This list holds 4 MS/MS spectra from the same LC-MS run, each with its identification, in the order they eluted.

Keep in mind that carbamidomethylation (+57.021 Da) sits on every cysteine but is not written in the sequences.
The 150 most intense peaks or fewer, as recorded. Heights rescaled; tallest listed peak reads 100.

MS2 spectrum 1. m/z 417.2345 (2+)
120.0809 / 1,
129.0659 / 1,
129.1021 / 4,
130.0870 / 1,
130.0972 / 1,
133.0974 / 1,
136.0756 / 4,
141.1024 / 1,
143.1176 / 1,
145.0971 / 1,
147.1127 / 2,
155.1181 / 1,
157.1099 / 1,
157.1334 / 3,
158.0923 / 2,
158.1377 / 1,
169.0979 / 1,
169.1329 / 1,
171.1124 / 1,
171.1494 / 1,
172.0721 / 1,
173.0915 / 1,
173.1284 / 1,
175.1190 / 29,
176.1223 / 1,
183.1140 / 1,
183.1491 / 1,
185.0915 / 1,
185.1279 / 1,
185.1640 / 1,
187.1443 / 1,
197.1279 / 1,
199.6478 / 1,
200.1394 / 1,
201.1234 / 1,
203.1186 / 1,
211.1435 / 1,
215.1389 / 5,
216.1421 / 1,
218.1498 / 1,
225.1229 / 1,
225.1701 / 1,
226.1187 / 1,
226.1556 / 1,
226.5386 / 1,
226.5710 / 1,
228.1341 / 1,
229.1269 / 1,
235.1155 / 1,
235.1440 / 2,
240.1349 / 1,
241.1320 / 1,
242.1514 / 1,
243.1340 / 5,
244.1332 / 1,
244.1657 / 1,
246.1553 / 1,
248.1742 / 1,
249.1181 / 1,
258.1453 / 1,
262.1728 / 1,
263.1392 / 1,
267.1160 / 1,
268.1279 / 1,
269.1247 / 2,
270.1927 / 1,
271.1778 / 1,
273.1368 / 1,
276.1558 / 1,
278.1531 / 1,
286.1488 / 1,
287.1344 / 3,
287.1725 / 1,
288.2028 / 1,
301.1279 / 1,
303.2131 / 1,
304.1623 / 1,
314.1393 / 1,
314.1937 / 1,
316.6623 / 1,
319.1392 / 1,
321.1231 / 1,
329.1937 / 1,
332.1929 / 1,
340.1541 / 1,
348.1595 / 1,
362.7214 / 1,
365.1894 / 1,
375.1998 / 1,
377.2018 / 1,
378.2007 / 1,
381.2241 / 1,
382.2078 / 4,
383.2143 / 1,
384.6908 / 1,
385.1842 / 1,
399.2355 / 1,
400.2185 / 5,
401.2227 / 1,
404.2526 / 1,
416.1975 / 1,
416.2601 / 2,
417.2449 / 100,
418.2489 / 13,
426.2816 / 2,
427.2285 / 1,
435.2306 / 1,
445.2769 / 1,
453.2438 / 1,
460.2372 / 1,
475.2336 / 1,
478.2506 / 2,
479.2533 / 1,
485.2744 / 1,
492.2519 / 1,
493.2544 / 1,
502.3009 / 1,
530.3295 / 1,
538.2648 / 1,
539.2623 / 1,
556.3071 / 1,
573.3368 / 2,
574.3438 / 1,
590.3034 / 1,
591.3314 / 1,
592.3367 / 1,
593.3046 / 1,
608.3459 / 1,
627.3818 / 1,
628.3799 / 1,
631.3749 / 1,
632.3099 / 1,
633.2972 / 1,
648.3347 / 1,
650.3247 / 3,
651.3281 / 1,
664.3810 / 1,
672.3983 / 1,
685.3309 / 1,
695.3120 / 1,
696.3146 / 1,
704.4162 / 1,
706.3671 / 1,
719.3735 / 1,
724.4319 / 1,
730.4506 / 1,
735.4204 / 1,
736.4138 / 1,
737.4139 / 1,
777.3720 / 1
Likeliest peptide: ELITTEK - secure, 98%
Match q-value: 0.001
Identified fragments: 129.1021 -> y1-H2O, 130.0870 -> y1-NH3, 147.1127 -> y1, 215.1389 -> a2, 216.1421 -> a2 isotope, 225.1229 -> b2-H2O, 243.1340 -> b2, 258.1453 -> y2-H2O, 276.1558 -> y2, 377.2018 -> y3, 460.2372 -> y4-H2O, 478.2506 -> y4, 479.2533 -> y4 isotope, 591.3314 -> y5, 592.3367 -> y5 isotope, 704.4162 -> y6

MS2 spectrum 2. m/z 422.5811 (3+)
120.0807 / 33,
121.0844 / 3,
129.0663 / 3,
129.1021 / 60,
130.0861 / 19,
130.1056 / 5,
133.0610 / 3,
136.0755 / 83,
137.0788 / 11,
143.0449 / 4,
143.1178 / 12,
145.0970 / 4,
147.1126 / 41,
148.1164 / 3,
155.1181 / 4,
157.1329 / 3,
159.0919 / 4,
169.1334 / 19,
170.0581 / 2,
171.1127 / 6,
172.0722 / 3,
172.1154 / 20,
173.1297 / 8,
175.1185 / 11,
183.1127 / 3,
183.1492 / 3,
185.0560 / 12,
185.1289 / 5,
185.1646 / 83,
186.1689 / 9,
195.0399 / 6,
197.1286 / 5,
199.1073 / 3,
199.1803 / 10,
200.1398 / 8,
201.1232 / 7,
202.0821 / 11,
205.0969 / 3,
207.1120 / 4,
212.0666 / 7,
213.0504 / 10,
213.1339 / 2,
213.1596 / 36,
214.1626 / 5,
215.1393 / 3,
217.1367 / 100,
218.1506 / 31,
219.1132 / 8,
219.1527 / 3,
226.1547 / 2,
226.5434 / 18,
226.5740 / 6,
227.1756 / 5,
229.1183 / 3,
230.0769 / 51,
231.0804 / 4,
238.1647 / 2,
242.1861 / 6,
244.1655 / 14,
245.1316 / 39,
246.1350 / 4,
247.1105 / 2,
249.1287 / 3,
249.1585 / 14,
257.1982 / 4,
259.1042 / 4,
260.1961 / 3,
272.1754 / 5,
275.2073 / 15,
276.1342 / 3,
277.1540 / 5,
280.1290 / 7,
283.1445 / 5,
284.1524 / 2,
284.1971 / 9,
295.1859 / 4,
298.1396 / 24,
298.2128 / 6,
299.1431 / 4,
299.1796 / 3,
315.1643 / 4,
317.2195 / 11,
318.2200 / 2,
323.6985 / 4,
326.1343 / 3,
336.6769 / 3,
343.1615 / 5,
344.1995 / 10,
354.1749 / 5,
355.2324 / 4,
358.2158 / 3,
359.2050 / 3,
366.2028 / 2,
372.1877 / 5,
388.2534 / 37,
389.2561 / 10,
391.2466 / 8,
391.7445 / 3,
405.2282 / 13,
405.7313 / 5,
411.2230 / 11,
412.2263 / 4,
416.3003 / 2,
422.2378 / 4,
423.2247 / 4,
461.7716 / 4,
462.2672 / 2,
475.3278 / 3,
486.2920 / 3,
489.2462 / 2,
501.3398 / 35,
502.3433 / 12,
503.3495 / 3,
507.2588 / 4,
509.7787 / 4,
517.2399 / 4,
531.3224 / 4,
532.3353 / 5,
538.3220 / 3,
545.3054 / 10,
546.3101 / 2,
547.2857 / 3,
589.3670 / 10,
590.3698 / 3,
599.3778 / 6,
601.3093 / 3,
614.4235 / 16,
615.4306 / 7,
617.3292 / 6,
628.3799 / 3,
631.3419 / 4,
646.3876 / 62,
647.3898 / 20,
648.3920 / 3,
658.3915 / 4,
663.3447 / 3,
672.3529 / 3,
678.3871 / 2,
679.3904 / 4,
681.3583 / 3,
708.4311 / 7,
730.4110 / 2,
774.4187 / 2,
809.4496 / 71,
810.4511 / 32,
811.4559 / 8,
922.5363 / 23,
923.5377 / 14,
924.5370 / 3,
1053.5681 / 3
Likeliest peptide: VLMLYGGGSIKK - secure, 99%
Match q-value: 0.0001
Identified fragments: 129.1021 -> y1-H2O, 130.0861 -> y1-NH3, 130.1056 -> y1-H2O isotope, 136.0755 -> Imm-Y, 137.0788 -> Imm-Y isotope, 147.1126 -> y1, 148.1164 -> y1 isotope, 172.0722 -> int GGG, 185.1646 -> a2, 186.1689 -> a2 isotope, 202.0821 -> int GGS, 213.1596 -> b2, 214.1626 -> b2 isotope, 238.1647 -> y4 2+, 257.1982 -> y2-H2O, 259.1042 -> int GGGS, 275.2073 -> y2, 295.1859 -> y6 2+, 315.1643 -> int GGSI, 323.6985 -> y7 2+, 344.1995 -> b3, 358.2158 -> int LML, 405.2282 -> y8 2+, 405.7313 -> y8 2+ isotope, 461.7716 -> y9 2+, 475.3278 -> y4, 589.3670 -> y6, 590.3698 -> y6 isotope, 628.3799 -> y7-H2O, 646.3876 -> y7, 647.3898 -> y7 isotope, 648.3920 -> y7 2nd isotope, 809.4496 -> y8, 810.4511 -> y8 isotope, 811.4559 -> y8 2nd isotope, 922.5363 -> y9, 923.5377 -> y9 isotope, 924.5370 -> y9 2nd isotope, 1053.5681 -> y10
Further peaks fit a co-eluting peptide: DNILAVAK (2+, m/z 422.25): 218.1506 -> y2, 230.0769 -> b2, 317.2195 -> y3, 343.1615 -> b3, 388.2534 -> y4, 501.3398 -> y5, 614.4235 -> y6

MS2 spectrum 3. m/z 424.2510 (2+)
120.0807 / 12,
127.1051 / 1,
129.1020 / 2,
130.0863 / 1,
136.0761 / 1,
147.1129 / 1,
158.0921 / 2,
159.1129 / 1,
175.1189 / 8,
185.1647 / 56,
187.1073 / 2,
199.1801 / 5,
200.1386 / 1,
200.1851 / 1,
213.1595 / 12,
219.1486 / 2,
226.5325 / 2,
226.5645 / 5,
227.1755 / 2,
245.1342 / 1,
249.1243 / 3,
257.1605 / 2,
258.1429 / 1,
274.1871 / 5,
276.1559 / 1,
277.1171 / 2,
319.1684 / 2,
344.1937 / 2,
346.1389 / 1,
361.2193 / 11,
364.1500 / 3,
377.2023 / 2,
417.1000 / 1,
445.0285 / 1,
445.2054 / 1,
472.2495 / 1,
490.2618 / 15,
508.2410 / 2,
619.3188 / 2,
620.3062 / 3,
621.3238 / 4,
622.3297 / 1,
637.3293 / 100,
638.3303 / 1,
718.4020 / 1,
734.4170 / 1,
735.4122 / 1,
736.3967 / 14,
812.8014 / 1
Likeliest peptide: LLIMTEK - probable, 90%
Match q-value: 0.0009
Identified fragments: 129.1020 -> y1-H2O, 130.0863 -> y1-NH3, 147.1129 -> y1, 199.1801 -> a2, 200.1851 -> a2 isotope, 227.1755 -> b2, 258.1429 -> y2-H2O, 276.1559 -> y2, 377.2023 -> y3, 508.2410 -> y4, 621.3238 -> y5, 622.3297 -> y5 isotope, 734.4170 -> y6

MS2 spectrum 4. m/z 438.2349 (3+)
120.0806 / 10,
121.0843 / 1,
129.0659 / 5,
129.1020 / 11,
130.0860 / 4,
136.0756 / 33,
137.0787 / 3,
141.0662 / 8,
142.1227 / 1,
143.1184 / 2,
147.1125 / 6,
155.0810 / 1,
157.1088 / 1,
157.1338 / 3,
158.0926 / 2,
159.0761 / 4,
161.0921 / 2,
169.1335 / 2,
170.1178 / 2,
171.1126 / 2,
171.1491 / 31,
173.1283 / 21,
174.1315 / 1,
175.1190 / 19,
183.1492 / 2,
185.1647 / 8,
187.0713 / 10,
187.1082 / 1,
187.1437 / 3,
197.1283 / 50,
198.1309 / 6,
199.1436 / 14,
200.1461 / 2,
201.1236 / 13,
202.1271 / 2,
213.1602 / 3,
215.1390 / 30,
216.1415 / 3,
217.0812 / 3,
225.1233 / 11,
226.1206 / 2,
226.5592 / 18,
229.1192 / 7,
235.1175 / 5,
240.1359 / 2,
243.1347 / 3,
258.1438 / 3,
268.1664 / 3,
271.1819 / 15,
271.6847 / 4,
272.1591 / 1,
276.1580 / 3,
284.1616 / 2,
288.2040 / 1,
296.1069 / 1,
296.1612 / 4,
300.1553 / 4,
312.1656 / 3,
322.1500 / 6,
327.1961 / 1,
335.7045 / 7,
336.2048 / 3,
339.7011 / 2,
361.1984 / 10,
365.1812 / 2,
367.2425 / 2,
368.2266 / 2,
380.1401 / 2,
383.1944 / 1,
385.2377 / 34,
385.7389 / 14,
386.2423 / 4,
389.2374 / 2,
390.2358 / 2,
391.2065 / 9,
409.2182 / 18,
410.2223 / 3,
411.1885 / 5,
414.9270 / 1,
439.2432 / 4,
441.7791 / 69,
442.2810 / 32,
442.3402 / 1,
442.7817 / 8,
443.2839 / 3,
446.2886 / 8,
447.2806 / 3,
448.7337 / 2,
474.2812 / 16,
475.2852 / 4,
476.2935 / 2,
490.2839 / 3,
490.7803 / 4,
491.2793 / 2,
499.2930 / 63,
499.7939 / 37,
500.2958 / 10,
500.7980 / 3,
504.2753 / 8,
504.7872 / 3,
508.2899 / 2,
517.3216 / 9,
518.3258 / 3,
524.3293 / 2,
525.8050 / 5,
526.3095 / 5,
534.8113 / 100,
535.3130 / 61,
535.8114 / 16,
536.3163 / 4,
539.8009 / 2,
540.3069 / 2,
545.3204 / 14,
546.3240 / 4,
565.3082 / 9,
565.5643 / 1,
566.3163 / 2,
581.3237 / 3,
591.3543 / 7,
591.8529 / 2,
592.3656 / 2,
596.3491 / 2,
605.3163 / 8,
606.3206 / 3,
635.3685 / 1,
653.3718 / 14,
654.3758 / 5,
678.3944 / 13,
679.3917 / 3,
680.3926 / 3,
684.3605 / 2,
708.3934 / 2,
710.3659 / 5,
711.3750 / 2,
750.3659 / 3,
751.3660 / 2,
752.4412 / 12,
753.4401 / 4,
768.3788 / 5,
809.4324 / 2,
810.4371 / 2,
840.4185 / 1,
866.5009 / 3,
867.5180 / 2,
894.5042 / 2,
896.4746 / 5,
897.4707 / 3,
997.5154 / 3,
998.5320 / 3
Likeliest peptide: RFGLAYTDLEK - probable, 90%
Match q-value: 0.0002
Identified fragments: 120.0806 -> Imm-F, 121.0843 -> Imm-F isotope, 129.1020 -> y1-H2O, 130.0860 -> y1-NH3, 136.0756 -> Imm-Y, 137.0787 -> Imm-Y isotope, 147.1125 -> y1, 258.1438 -> y2-H2O, 276.1580 -> y2, 361.1984 -> b3, 389.2374 -> y3, 446.2886 -> a4, 474.2812 -> b4, 475.2852 -> b4 isotope, 504.2753 -> y4, 517.3216 -> a5, 518.3258 -> a5 isotope, 545.3204 -> b5, 546.3240 -> b5 isotope, 605.3163 -> y5, 606.3206 -> y5 isotope, 680.3926 -> a6, 708.3934 -> b6, 750.3659 -> y6-H2O, 751.3660 -> y6-H2O isotope, 768.3788 -> y6, 809.4324 -> b7, 810.4371 -> b7 isotope

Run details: This one is from Fervidobacterium pennivorans DSM 9078. The study asks which enzymes the thermophilic anaerobe Fervidobacterium pennivorans DSM 9078 uses to degrade chicken feather keratin. Cells were grown with feather or glucose as the sole carbon source, and both the cellular proteome and the exoproteome were analysed by label-free shotgun proteomics. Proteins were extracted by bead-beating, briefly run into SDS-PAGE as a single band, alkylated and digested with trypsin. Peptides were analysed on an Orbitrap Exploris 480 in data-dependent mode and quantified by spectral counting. Sample conditions: strain: DSM 9078; genome: CP003260. Peptides were produced with trypsin as the protease. Acquisition instrument: Orbitrap Exploris 480.